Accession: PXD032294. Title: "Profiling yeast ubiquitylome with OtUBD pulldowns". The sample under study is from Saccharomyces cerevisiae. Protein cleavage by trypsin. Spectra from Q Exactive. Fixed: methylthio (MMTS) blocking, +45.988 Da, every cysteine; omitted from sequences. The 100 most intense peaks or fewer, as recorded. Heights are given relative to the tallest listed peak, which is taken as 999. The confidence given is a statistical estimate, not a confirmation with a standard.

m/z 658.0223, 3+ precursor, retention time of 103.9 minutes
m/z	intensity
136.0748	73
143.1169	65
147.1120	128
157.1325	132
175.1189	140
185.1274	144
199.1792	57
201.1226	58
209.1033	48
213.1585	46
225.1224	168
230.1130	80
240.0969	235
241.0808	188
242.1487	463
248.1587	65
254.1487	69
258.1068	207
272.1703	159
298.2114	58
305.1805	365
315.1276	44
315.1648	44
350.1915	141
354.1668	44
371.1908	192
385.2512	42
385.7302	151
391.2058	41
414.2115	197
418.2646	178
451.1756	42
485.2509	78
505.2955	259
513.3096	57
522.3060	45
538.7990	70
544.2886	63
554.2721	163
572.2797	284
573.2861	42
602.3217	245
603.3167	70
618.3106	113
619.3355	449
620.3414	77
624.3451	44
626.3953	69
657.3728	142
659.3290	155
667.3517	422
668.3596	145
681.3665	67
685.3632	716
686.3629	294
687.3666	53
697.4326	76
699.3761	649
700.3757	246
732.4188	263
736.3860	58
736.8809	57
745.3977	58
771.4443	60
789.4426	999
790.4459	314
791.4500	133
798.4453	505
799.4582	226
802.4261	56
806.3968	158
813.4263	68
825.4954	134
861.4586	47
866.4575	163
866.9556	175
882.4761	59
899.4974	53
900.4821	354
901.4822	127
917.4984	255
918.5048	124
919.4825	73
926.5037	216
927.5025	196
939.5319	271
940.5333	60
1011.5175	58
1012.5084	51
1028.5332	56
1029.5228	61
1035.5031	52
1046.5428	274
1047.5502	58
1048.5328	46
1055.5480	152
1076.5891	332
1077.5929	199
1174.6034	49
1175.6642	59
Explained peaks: {"147.1120": "y1", "248.1587": "y2", "305.1805": "y3", "418.2646": "y4", "505.2955": "y5", "619.3355": "y6", "732.4188": "y7", "789.4426": "y8", "917.4984": "y9", "1046.5428": "y10", "1174.6034": "y11", "414.2115": "b3", "485.2509": "b4", "572.2797": "b5", "685.3632": "b6", "798.4453": "b7", "926.5037": "b8", "1055.5480": "b9", "201.1226": "y4-NH3++", "899.4974": "y9-H2O", "900.4821": "y9-NH3", "1028.5332": "y10-H2O", "1029.5228": "y10-NH3", "554.2721": "b5-H2O", "667.3517": "b6-H2O", "544.2886": "a5", "657.3728": "a6", "209.1033": "internal HA", "230.1130": "internal QE-CO", "240.0969": "internal QE-H2O", "242.1487": "internal LQ", "258.1068": "internal QE", "315.1276": "internal EQG", "315.1648": "internal LNS", "371.1908": "internal LQE", "136.0748": "Y immonium", "573.2861": "b5 iso1", "620.3414": "y6 iso1", "668.3596": "b6-H2O iso1", "686.3629": "b6 iso1", "687.3666": "b6 iso2", "790.4459": "y8 iso1", "791.4500": "y8 iso2", "901.4822": "y9-NH3 iso1", "918.5048": "y9 iso1", "927.5025": "b8 iso1", "1047.5502": "y10 iso1"}
Putative peptide: IYHASLLQEQGLNSLGTK, confident
PTMs: none
Mass error: +1.3 ppm
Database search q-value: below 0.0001
Protein: COPII coat assembly protein SEC16 (SEC16, P48415)
Position in protein: 1339-1356
Species: Saccharomyces cerevisiae
Neutral mass: 1971.045 Da